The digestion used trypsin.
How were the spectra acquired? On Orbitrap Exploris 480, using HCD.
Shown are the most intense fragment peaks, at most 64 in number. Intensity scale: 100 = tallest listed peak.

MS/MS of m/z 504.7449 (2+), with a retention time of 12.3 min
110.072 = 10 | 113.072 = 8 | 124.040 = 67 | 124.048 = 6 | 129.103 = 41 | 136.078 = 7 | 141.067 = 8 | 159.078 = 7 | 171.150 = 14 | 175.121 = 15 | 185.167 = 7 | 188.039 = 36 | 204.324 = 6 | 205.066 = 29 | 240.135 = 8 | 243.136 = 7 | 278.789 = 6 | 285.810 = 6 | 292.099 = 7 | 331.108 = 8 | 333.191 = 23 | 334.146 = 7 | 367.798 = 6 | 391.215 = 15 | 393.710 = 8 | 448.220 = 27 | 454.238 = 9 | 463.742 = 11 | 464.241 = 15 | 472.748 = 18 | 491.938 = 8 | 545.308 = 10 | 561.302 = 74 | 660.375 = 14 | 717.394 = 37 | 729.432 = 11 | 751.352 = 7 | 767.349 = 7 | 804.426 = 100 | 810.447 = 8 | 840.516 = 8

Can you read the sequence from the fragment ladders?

Precursor neutral mass is 1007.475 Da (m/z 504.7449, charge state 2+).

With water plus a proton (19.018) as the starting point, the y ladder from the C-terminus reads:
y1 175.121: +156.103 = R
y3 333.191: +158.070 = a gap, perhaps A + S, or G + T
y4 448.220: +115.029 = D
y5 561.302: +113.082 = L/I
y6 660.375: +99.073 = V
y7 717.394: +57.019 = G
y8 804.426: +87.032 = S
What remains between the final y ion and the whole peptide (MH+)? 204.06 = a gap, perhaps C + T, or G + M(+15.99)

b fragments, read from the N-terminus, starting with one proton (1.007):
b2 205.066: +204.059 = a gap, perhaps C + T, or G + M(+15.99)
b3 292.099: +87.033 = S

Partial sequence: [gap 204.059]SGVLD[gap 158.070]R. L stands for leucine or isoleucine, which have the same mass.

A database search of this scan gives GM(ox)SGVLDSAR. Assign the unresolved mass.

204.059: GM(ox), 204.057 by calculation
158.070: SA, 158.069 by calculation
The whole peptide comes to 1007.471 Da, against 1007.475 measured.

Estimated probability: 99%
Fragment annotation: 804.43 y8; 561.30 y5; 717.39 y7; 205.07 b2; 448.22 y4; 333.19 y3; 472.75 precursor-CH4SO(2+); 175.12 y1; 660.38 y6; 141.07 b2-CH4SO; 393.71 y8-H2O(2+); 331.11 b4-H2O; 292.10 b3; 159.08 internal SA